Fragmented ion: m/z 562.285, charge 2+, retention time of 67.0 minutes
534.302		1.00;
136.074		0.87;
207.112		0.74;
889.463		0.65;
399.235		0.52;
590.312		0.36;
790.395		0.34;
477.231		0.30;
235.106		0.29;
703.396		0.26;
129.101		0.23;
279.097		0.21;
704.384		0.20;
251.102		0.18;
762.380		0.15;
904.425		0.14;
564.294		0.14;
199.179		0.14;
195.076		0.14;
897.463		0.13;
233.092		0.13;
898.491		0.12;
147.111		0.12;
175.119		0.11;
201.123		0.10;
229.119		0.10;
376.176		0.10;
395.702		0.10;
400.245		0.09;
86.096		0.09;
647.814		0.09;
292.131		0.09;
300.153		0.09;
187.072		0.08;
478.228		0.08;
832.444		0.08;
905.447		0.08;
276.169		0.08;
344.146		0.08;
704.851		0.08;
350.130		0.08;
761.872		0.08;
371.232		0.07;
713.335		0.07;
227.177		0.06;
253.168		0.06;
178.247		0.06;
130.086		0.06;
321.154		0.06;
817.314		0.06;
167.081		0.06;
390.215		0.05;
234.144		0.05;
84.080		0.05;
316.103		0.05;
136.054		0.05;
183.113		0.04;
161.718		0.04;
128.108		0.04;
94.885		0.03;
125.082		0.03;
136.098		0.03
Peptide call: AYGELITNDK
Confidence: 99%
Other candidates: -
Modified residues: none
Monoisotopic mass: 1122.5557 Da
Bonds covered: 7 of 9
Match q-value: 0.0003
Fragment ions:
534.302		1.00 (?);
136.074		0.87 (imm. Y);
207.112		0.74 (a2);
889.463		0.65 (y8);
399.235		0.52 (?);
590.312		0.36 (y5);
790.395		0.34 (?);
477.231		0.30 (y4);
235.106		0.29 (b2);
703.396		0.26 (y6);
129.101		0.23 (y1-H2O);
279.097		0.21 (?);
704.384		0.20 (?);
251.102		0.18 (?);
762.380		0.15 (?);
904.425		0.14 (?);
564.294		0.14 (?);
199.179		0.14 (?);
195.076		0.14 (?);
897.463		0.13 (?);
233.092		0.13 (?);
898.491		0.12 (?);
147.111		0.12 (y1);
175.119		0.11 (?);
201.123		0.10 (?);
229.119		0.10 (?);
376.176		0.10 (y3);
395.702		0.10 (?);
400.245		0.09 (?);
86.096		0.09 (imm. L/I);
647.814		0.09 (?);
292.131		0.09 (b3);
300.153		0.09 (internal GEL);
187.072		0.08 (?);
478.228		0.08 (?);
832.444		0.08 (y7);
905.447		0.08 (?);
276.169		0.08 (?);
344.146		0.08 (?);
704.851		0.08 (?);
350.130		0.08 (?);
761.872		0.08 (?);
371.232		0.07 (?);
713.335		0.07 (?);
227.177		0.06 (?);
253.168		0.06 (?);
178.247		0.06 (?);
130.086		0.06 (y1-NH3);
321.154		0.06 (?);
817.314		0.06 (?);
167.081		0.06 (?);
390.215		0.05 (?);
234.144		0.05 (?);
84.080		0.05 (imm. K-NH3);
316.103		0.05 (?);
136.054		0.05 (?);
183.113		0.04 (?);
161.718		0.04 (?);
128.108		0.04 (?);
94.885		0.03 (?);
125.082		0.03 (?);
136.098		0.03 (?)

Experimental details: Recorded for this sample: organism: Saccharomyces cerevisiae. The protease used was trypsin. How were the ions fragmented? By HCD.